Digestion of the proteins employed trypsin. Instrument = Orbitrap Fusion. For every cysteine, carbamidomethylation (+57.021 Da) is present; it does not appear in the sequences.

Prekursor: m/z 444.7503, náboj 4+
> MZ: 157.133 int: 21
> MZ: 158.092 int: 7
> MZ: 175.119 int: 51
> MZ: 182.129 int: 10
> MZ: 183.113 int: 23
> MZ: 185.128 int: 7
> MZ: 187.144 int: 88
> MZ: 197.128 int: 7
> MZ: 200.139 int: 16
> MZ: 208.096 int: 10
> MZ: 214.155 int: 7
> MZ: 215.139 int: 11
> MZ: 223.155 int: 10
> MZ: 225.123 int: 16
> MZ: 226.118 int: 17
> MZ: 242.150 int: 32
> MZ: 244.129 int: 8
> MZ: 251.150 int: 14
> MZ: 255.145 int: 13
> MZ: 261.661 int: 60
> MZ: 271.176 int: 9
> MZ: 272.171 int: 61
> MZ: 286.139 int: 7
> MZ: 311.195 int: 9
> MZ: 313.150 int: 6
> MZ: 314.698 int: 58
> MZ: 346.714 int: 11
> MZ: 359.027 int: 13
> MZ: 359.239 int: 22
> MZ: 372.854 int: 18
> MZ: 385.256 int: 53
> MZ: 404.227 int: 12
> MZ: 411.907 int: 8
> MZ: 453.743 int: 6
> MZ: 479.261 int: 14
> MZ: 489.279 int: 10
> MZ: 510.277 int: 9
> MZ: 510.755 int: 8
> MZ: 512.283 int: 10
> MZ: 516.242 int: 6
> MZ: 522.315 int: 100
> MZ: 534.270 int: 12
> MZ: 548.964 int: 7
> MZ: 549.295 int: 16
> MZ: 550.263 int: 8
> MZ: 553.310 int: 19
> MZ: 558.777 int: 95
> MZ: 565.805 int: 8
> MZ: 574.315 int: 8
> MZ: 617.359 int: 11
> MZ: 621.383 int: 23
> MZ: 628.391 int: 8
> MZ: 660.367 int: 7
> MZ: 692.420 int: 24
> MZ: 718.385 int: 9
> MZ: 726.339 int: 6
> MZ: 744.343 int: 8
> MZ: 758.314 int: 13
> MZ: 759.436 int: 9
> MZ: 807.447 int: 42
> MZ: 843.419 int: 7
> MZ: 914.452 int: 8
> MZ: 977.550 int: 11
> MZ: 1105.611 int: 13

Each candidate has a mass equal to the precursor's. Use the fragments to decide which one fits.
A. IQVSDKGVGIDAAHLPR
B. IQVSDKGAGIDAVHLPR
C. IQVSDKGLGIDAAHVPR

The answer is B. How many b and y ions does each candidate match? 13 for A, 21 for B and 10 for C.

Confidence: 99%
Assignments:
  158.092 y1-NH3
  175.119 y1
  214.155 a2
  223.155 int(HL-CO)
  225.123 b2-NH3
  242.150 b2
  244.129 int(DK)
  251.150 int(HL)
  255.145 y2-NH3
  261.661 y4++
  272.171 y2
  286.139 int(GID)
  311.195 y5++
  346.714 y6++
  385.256 y3
  404.227 y7++
  411.907 y12+++
  479.261 y14+++
  489.279 y9++
  512.283 y15+++
  522.315 y4
  534.270 b11-NH3++
  553.310 y11++
  617.359 y12++
  621.383 y5
  692.420 y6
  718.385 y14++
  807.447 y7
  977.550 y9
  1105.611 y11